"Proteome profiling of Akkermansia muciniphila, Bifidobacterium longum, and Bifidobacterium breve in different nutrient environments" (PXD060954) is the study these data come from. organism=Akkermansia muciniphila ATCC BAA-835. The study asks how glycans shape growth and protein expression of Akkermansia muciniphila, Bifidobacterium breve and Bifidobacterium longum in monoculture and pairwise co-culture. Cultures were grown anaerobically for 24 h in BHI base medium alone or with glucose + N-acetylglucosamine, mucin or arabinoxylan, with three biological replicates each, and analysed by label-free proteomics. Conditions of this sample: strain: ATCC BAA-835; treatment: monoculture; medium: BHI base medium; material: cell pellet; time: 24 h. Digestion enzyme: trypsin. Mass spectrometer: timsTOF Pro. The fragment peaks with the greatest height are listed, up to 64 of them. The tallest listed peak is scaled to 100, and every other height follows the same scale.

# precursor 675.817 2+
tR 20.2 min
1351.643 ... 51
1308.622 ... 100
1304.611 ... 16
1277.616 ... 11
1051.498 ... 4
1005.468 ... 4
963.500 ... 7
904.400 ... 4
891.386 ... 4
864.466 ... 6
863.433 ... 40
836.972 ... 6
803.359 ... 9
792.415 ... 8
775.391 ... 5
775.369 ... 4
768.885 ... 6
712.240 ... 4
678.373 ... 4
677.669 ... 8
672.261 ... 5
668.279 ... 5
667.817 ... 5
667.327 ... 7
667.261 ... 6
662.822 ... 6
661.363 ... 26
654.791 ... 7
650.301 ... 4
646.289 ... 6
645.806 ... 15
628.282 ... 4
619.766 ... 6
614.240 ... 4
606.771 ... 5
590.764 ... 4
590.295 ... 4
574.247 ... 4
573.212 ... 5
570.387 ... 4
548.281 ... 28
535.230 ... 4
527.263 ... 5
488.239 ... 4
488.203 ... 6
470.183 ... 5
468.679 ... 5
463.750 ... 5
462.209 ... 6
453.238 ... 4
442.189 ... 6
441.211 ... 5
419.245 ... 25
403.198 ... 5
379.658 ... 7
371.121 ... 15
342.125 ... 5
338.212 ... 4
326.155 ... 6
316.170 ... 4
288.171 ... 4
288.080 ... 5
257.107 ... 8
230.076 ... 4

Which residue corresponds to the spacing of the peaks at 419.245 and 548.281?
A difference of 129.036 is observed; it matches glutamate (E), residue mass 129.043.

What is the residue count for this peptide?
The peptide is 11 residues long.

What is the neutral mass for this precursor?
By the relation M = (m/z − 1.00728) × 2, M is 1349.619 Da.

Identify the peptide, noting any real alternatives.
DGDTVW[+15.9949]IEPFR [very likely, 90%]

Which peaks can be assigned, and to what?
y3	419.245
y4	548.281
y5	661.363
y6	863.433
b3	288.080
b5	488.203
b7	803.359
b4-H2O	371.121
b5-H2O	470.183
b6-H2O	672.261
internal-TVW[+15.9949]	403.198

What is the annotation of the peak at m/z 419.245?
The peak at m/z 419.245 is assigned to y3, which represents the last 3 residues (PFR), charge 1+.

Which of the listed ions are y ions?
y3, y4, y5 and y6.

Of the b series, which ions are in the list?
b3, b5 and b7.